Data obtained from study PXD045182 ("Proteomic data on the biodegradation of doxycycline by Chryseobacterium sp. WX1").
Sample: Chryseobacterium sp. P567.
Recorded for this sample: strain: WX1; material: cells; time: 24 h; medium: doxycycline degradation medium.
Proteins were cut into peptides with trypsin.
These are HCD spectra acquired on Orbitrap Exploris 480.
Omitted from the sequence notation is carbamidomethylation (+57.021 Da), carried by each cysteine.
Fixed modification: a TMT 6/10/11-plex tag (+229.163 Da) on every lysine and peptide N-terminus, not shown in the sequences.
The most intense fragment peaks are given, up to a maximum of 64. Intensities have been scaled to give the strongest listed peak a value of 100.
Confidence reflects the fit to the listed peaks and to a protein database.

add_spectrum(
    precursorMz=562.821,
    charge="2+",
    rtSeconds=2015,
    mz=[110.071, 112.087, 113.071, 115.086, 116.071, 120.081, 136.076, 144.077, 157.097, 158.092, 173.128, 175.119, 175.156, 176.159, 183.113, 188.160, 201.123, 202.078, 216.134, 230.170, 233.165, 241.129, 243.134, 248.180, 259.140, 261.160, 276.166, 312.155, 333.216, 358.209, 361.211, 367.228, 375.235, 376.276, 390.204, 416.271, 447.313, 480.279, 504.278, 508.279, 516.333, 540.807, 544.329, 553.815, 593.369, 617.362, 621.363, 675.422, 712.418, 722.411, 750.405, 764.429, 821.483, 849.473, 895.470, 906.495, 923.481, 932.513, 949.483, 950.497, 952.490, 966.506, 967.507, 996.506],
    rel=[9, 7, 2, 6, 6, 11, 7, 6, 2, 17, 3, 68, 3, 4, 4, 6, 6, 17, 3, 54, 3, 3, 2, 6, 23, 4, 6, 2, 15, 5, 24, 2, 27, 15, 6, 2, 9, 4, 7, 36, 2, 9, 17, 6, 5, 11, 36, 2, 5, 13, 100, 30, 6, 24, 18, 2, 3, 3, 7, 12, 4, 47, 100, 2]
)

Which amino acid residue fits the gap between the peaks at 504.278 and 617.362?
They sit 113.084 apart, and that matches leucine or isoleucine (L/I) (residue mass 113.084).

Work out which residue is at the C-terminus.
R, that is, arginine.

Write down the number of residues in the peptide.
It has 7 residues.

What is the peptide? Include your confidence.
1) MFLEVTR	confident

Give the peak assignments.
y1 175.12
y2 276.17
y3 375.24
y4 504.28
y5 617.36
y6 764.43
b1 361.21
b2 508.28
b3 621.36
b4 750.41
b5 849.47
y1-NH3 158.09
y2-NH3 259.14
y3-NH3 358.21
b6-H2O 932.51
a1 333.22
a2 480.28
a3 593.37
a4 722.41
a5 821.48
p-H2O^2+ 553.82
internal VT-CO 173.13
internal VT-H2O 183.11
internal VT 201.12
internal FL-CO 233.17
internal LE 243.13
internal FL 261.16
internal FLE 390.20
immonium R-NH3 112.09
immonium F 120.08
whole tag 230.17

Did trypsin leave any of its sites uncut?
Missed sites: 0.